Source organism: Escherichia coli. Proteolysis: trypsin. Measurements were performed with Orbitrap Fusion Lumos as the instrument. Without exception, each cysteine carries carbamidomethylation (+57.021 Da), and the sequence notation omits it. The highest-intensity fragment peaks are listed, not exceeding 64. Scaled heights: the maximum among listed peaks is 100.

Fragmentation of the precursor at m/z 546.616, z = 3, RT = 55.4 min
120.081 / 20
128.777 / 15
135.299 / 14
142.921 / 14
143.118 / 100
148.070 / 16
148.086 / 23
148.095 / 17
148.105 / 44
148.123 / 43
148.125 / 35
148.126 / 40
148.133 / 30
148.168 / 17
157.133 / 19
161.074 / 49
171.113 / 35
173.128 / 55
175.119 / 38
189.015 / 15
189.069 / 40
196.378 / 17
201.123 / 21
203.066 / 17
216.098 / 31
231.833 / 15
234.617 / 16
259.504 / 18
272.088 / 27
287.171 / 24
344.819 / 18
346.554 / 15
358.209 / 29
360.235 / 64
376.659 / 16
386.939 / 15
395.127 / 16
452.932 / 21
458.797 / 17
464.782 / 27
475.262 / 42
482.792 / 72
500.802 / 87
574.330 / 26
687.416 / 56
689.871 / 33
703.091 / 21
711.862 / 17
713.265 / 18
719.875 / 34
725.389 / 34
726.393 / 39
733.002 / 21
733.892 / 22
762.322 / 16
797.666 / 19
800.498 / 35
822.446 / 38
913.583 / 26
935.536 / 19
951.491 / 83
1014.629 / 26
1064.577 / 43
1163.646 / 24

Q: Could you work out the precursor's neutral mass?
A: The m/z less the proton mass (1.00728), all multiplied by 3, is 1636.826 Da.

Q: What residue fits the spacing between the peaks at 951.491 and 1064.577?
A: Gap: 113.086 | Match: leucine or isoleucine (L/I) | Residue mass: 113.084

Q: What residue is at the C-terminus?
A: The residue is arginine (R).

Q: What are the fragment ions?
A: 175.119 (y1) | 360.235 (y3) | 475.262 (y4) | 822.446 (y7) | 951.491 (y8) | 1064.577 (y9) | 1163.646 (y10) | 689.871 (y13²⁺) | 725.389 (y14²⁺) | 189.069 (b2) | 161.074 (a2) | 216.098 (internal ASG) | 120.081 (imm F)

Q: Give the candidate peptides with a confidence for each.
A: GMASGAVIESFLDKGR [0.99]

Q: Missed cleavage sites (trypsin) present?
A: Missed cleavage count: 1; located after K14.

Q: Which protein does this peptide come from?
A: Translation initiation factor IF-2 (infB, P0A706), residues 563 to 578.